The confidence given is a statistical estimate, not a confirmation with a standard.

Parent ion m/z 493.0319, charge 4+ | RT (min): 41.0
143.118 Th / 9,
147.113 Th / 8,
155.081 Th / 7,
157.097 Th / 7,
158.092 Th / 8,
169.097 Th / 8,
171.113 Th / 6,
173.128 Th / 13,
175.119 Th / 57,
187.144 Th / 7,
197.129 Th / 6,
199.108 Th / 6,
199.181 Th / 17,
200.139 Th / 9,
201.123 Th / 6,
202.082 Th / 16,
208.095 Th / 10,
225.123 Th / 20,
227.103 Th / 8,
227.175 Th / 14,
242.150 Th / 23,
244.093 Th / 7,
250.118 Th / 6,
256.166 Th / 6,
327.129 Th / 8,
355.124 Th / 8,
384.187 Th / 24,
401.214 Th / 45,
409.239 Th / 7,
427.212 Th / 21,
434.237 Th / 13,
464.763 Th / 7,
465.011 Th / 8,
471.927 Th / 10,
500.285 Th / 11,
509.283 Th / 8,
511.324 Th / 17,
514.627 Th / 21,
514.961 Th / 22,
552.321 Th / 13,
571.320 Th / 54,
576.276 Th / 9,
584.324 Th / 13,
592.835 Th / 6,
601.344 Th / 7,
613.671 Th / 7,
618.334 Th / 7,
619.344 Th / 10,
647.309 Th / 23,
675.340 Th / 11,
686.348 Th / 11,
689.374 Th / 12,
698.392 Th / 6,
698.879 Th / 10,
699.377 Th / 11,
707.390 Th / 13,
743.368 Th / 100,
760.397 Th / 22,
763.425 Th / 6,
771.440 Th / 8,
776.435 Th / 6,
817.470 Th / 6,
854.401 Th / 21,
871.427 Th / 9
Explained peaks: 175.119 is y1 +R; 592.835 is y9++; 707.390 is y11++ +TQ; 471.927 is y11+++; 771.440 is y12++ +K; 514.627 is y12+++; 552.321 is y13+++ +I; 619.344 is y15+++ +SN; 464.763 is y15++++; 201.123 is b2 +IS; 158.092 is y1-NH3; 689.374 is y5-NH3; 584.324 is y9-NH3++; 698.879 is y11-NH3++; 173.128 is a2; 465.011 is y15++++ isotope; 514.961 is y12+++ isotope; 699.377 is y11-NH3++ isotope
Candidate peptides:
1. ISNIKTQPQRPFRVER (0.90)
Chemical formula: C86H145N29O24
Theoretical neutral mass: 1968.1017 Da
Intensity explained: 27%
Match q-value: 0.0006
Observed mass: 1968.098 Da

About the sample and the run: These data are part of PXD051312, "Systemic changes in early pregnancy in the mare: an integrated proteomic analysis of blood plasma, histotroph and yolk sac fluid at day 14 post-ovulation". Organism(s): Equus caballus. Digestion protease: trypsin. Fragmentation method: HCD.